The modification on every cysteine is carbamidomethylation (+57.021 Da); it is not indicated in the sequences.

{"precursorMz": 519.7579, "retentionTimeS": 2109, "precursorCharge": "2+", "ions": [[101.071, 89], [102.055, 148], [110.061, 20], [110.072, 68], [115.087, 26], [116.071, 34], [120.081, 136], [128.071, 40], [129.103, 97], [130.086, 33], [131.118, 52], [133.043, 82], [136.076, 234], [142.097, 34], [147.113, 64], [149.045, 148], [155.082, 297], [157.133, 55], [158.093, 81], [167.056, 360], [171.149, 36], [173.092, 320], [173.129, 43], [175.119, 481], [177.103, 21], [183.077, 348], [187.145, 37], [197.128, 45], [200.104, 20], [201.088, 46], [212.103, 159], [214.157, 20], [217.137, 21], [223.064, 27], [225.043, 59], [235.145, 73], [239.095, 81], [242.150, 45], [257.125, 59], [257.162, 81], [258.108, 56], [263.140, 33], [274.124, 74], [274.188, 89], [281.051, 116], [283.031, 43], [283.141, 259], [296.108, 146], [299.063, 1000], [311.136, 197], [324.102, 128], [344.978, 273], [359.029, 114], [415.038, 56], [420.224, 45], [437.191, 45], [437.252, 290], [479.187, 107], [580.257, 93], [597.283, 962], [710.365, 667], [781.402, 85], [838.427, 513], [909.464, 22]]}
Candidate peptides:
#1 EAGALCYVR - secure
Mods: only the fixed ones
Formula: C44H71N13O14S
Monoisotopic mass: 1037.4964 Da
Precursor error: +4.6 ppm
Matched intensity: 56%
Bonds covered: 8 of 8
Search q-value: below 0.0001
Source protein: Elongation factor G (fusA, A0AA87NUB7)
Residues: 316-324
Stretches of unproven order: none
Peaks accounted for:
102.055	a1
133.043	immonium C(cam)
136.076	immonium Y
158.093	y1-NH3
173.092	a2
175.119	y1
183.077	b2-H2O
200.104	AGA internal
201.088	b2
235.145	YV-CO internal
242.150	GAL internal
257.162	y2-NH3
258.108	b3
263.140	YV internal
274.124	LC internal
274.188	y2
296.108	CY-CO internal
311.136	b4-H2O
324.102	CY internal
420.224	y3-NH3
437.252	y3
580.257	y4-NH3
597.283	y4
710.365	y5
781.402	y6
838.427	y7
909.464	y8

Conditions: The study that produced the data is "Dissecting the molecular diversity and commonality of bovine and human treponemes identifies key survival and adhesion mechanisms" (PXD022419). Recorded for this sample: material: cell pellet. The protease used was trypsin. Mass spectrometer used: Q Exactive.